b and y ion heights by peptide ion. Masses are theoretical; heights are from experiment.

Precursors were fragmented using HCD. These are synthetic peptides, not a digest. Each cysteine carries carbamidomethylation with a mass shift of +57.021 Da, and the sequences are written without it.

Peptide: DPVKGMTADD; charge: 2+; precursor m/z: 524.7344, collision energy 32
<peaks>
134.04|63% y_1
213.09|27% b_2
249.07|100% y_2
312.16|24% b_3
314.66|1% b_6++
320.11|8% y_3
365.18|6% b_7++
400.70|21% b_8++
421.16|5% y_4
440.25|7% b_4
458.22|15% b_9++
467.22|10% y_9++
497.27|9% b_5
628.31|19% b_6
729.36|23% b_7
737.31|23% y_7
800.40|31% b_8
836.38|14% y_8
915.42|14% b_9
</peaks>

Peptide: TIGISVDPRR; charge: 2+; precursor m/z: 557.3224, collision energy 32
<peaks>
175.12|24% y_1
215.14|20% b_2
272.16|31% b_3
365.20|4% y_6++
385.24|7% b_4
421.75|3% y_7++
428.27|100% y_3
450.26|21% y_8++
506.80|9% y_9++
543.30|4% y_4
642.37|3% y_5
686.37|13% b_7
729.40|15% y_6
842.48|2% y_7
899.51|21% y_8
939.53|4% b_9
</peaks>

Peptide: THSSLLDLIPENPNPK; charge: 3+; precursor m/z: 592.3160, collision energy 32
<peaks>
147.11|5% y_1
239.11|7% b_2
244.17|11% y_2
326.15|5% b_3
377.69|4% b_7++
398.20|48% y_7++
434.23|3% b_8++
455.26|20% y_4
526.26|7% b_5
569.30|15% y_5
639.35|6% b_6
698.35|7% y_6
754.37|57% b_7
795.40|100% y_7
867.46|40% b_8
908.48|3% y_8
980.54|7% b_9
</peaks>

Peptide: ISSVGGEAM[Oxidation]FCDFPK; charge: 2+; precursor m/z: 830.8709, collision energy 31
<peaks>
147.11|8% y_1
201.12|25% b_2
244.17|57% y_2
288.16|15% b_3
387.22|3% b_4
391.23|26% y_3
444.25|2% b_5
506.26|13% y_4
516.22|6% y_8++
609.25|4% y_10++
637.76|10% y_11++
666.29|26% y_5
687.30|6% y_12++
701.35|2% b_8
730.81|2% y_13++
774.33|2% y_14++
813.36|41% y_6
960.40|28% y_7
1031.43|42% y_8
1160.48|14% y_9
1217.50|36% y_10
1274.52|100% y_11
1373.59|10% y_12
1460.62|9% y_13
1547.65|5% y_14
</peaks>

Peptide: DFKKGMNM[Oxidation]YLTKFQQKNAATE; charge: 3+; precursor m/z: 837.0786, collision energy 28
<peaks>
148.06|50% y_1
249.11|100% y_2
263.10|14% b_2
320.15|7% y_3
391.20|14% b_3
484.72|14% b_8++
519.29|21% b_4
566.25|21% b_9++
582.80|7% y_10++
622.79|14% b_10++
633.32|43% y_6
673.32|21% b_11++
689.87|7% y_12++
707.35|43% b_6
737.37|43% b_12++
761.38|29% y_7
771.40|14% y_13++
810.90|36% b_13++
874.93|29% b_14++
889.44|29% y_8
938.96|29% b_15++
995.97|43% y_17++
1003.01|29% b_16++
1036.51|43% y_9
1060.03|64% b_17++
1095.55|21% b_18++
1131.06|43% b_19++
1164.60|14% y_10
1181.59|14% b_20++
1265.65|14% y_11
</peaks>

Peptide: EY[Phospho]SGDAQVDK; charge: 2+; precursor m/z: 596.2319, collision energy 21
<peaks>
147.11|20% y_1
262.14|100% y_2
361.21|97% y_3
373.08|34% b_2
410.20|1% y_8++
460.11|8% b_3
489.27|68% y_4
531.71|2% y_9++
560.30|62% y_5
632.16|7% b_5
675.33|21% y_6
703.20|5% b_6
732.35|40% y_7
819.38|100% y_8
831.26|5% b_7
930.32|5% b_8
1045.35|4% b_9
1062.41|2% y_9
</peaks>

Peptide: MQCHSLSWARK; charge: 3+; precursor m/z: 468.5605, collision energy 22
<peaks>
147.11|1% y_1
260.11|19% b_2
279.10|2% b_4++
280.67|5% y_4++
322.62|6% b_5++
324.18|8% y_5++
374.25|9% y_3
379.16|6% b_6++
380.73|2% y_6++
420.14|2% b_3
422.68|5% b_7++
424.24|7% y_7++
492.77|9% y_8++
557.20|3% b_4
560.33|13% y_4
572.79|100% y_9++
629.28|7% b_10++
636.82|62% y_10++
644.23|3% b_5
647.36|24% y_5
757.31|3% b_6
760.45|3% y_6
844.34|2% b_7
847.48|3% y_7
</peaks>

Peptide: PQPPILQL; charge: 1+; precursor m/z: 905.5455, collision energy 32
<peaks>
226.12|8% b_2
373.24|1% y_3
533.31|2% b_5
583.38|5% y_5
646.39|3% b_6
680.43|100% y_6
774.45|2% b_7
</peaks>

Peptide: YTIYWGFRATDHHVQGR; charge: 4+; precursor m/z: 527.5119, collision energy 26
<peaks>
265.12|16% b_2
298.67|6% y_5++
360.20|6% y_3
367.20|23% y_6++
378.20|1% b_3
459.27|5% y_4
460.90|4% y_12+++
522.93|15% y_13+++
577.28|46% y_14+++
596.33|2% y_5
614.98|100% y_15+++
648.66|42% y_16+++
690.85|6% y_12++
783.89|12% y_13++
865.42|10% y_14++
</peaks>

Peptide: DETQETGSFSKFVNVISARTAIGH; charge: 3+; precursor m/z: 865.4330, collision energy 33
<peaks>
156.08|89% y_1
213.10|64% y_2
245.08|100% b_2
326.18|13% y_3
346.12|31% b_3
363.21|8% y_7++
397.22|4% y_4
406.72|4% y_8++
463.26|10% y_9++
474.18|11% b_4
498.27|4% y_5
512.80|4% y_10++
569.82|6% y_11++
603.23|15% b_5
605.76|1% b_11++
619.35|3% y_12++
654.37|8% y_6
679.30|1% b_12++
692.89|4% y_13++
704.27|4% b_6
725.41|12% y_7
756.94|6% y_14++
761.29|1% b_7
800.45|9% y_15++
812.44|49% y_8
835.39|1% b_15++
848.33|2% b_8
873.99|5% y_16++
917.50|5% y_17++
925.52|41% y_9
946.01|17% y_18++
996.54|25% y_19++
1024.59|11% y_10
1061.06|18% y_20++
1125.09|5% y_21++
1135.06|2% b_21++
1138.63|20% y_11
1175.61|2% y_22++
1191.60|1% b_22++
1220.11|2% b_23++
1237.70|4% y_12
</peaks>